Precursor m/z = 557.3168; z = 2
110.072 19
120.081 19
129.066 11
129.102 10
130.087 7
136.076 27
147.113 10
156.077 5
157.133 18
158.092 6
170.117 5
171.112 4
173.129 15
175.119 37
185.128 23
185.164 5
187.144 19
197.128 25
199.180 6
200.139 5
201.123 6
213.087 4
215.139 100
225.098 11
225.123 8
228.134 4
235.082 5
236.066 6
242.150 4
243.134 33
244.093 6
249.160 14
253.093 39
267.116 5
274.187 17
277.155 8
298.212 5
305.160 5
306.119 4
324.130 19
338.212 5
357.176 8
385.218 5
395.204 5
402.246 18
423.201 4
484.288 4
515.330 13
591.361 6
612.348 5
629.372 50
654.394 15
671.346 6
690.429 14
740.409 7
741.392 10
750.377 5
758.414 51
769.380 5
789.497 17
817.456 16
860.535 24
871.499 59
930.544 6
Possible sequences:
  EILENIQVR | confident
Modifications: none
Precursor error: +0.1 ppm
Matched intensity: 48%
Bond coverage: 7 of 8
Residues the ladder does not order: E1-I2
Explained peaks: 158.09 is y1-NH3, 175.12 is y1, 200.14 is internal-NI-CO, 215.14 is a2, 225.12 is b2-H2O, 228.13 is internal-NI, 242.15 is internal-IQ, 243.13 is b2, 244.09 is internal-EN, 274.19 is y2, 357.18 is internal-LEN, 385.22 is y3-NH3, 402.25 is y3, 515.33 is y4, 612.35 is y5-NH3, 629.37 is y5, 740.41 is y6-H2O, 741.39 is y6-NH3, 758.41 is y6, 871.50 is y7

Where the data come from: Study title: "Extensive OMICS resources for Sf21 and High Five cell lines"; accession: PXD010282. The study covers Spodoptera frugiperda and Trichoplusia ni. The sample: strain: Sf21; material: cells; extract: tryptic peptides, high pH reversed-phase prefractionated; method: MaxQuant Andromeda peak list, HCD FTMS. Proteins were digested with trypsin. Where isotope peaks gave a fragment's charge, it was converted to its singly charged m/z.